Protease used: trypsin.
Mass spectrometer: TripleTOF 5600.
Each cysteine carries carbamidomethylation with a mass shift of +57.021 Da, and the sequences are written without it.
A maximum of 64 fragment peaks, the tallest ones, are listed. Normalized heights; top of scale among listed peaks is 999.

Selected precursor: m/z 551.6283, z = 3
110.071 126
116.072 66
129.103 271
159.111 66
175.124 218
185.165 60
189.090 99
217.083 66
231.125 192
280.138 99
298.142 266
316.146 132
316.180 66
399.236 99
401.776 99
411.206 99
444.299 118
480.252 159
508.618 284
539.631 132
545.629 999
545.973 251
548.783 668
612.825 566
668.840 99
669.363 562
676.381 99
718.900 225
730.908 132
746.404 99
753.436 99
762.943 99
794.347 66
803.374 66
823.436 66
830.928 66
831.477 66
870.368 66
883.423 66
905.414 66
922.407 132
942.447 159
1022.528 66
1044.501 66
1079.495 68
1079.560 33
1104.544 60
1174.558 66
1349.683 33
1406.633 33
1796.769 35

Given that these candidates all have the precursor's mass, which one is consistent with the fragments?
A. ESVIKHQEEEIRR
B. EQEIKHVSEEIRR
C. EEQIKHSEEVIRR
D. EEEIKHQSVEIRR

(A)
b and y ions that find a matching peak: 8 for A, 1 for B, 1 for C and 1 for D.

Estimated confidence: 0.99
Peak annotations: y3 (444.30); y7^2 (480.25); y8^2 (548.78); y9^2 (612.83); y10^2 (669.36); y11^2 (718.90); b2 (217.08); b3 (316.15); y7-NH3 (942.45); b3-H2O (298.14); b6-H2O (676.38); a2 (189.09); prec-H2O^3 (545.63); EIR internal (399.24); imm(H) (110.07)